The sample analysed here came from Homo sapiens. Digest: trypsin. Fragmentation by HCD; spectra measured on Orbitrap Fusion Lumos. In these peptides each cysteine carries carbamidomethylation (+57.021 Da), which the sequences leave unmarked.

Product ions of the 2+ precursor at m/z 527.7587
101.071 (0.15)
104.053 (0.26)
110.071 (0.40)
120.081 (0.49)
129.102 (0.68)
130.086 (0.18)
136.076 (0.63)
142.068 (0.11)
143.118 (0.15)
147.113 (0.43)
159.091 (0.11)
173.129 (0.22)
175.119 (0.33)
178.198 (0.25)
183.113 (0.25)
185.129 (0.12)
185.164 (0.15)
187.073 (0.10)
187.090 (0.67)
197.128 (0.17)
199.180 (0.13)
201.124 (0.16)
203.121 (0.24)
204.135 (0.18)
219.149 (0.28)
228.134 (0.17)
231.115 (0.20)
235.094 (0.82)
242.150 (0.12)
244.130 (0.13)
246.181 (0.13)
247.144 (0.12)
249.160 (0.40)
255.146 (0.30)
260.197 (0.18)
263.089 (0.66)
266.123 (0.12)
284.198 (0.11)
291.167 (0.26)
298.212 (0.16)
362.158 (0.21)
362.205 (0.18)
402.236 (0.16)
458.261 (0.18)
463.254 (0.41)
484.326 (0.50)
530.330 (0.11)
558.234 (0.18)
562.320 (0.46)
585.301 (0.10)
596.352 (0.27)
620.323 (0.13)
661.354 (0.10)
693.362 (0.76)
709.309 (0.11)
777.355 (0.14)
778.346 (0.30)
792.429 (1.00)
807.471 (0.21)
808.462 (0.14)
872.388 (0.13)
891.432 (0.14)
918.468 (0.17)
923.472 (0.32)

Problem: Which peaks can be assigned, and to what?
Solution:
147.113 → y1
204.135 → y2
291.167 → y3
362.205 → y4
463.254 → y5
562.320 → y6
693.362 → y7
792.429 → y8
923.472 → y9
263.089 → b2
362.158 → b3
129.102 → y1-H2O
130.086 → y1-NH3
235.094 → a2
104.053 → imm. M

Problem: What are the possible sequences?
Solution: MMVMVTASGK
Match confidence: 0.99
Lower-ranked matches: none

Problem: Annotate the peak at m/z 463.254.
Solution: Peak at m/z 463.254, assigned y5: the last 5 residues (TASGK), charge 1+.

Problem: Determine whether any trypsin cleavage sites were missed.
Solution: No missed sites.